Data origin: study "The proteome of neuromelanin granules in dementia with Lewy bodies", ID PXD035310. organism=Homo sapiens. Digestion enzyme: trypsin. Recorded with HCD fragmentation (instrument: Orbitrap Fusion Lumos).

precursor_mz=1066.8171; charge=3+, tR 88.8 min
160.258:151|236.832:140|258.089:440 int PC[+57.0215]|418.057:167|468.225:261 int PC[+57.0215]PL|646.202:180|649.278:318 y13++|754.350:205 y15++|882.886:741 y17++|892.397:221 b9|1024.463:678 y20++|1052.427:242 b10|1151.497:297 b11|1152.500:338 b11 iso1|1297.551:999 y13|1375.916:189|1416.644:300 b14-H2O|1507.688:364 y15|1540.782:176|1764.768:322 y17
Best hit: SGSM[+15.9949]LISEAC[+57.0215]VPSVPC[+57.0215]PLPTQGGFSSC[+57.0215]SGGR, probability 60%
Measured neutral mass: 3197.429 Da